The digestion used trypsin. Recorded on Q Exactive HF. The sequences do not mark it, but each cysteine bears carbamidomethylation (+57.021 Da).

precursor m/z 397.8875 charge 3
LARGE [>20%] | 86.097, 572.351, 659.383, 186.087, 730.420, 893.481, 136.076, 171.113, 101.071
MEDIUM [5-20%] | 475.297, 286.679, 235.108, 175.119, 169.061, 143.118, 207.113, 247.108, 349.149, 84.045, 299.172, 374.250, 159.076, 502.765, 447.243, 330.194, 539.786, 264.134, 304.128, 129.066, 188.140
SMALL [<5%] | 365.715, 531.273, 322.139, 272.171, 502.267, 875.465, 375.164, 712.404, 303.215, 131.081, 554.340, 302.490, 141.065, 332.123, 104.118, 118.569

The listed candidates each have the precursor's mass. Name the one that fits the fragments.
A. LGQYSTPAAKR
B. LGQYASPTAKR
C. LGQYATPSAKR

Final answer: B, LGQYASPTAKR. b and y ions matched: 10 for A, 15 for B and 12 for C.

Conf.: high
Annotated peaks: {"y_1": 175.119, "y_2": 303.215, "y_3": 374.250, "y_4": 475.297, "y_5": 572.351, "y_5^2+": 286.679, "y_6": 659.383, "y_6^2+": 330.194, "y_7": 730.420, "y_7^2+": 365.715, "y_8": 893.481, "y_8^2+": 447.243, "y_10^2+": 539.786, "b_2": 171.113, "b_3": 299.172, "y_5-H2O": 554.340, "y_7-H2O": 712.404, "y_8-H2O": 875.465, "y_9-H2O^2+": 502.267, "y_9-NH3^2+": 502.765, "y_10-NH3^2+": 531.273, "a_2": 143.118, "internal AS-CO": 131.081, "internal AS-H2O": 141.065, "internal AS": 159.076, "internal GQ": 186.087, "internal YA-CO": 207.113, "internal YA": 235.108, "internal YAS-H2O": 304.128, "internal YAS": 322.139, "internal GQY": 349.149, "imm(Q-NH3)": 84.045, "imm(L/I)": 86.097, "imm(Q)": 101.071, "imm(Y)": 136.076}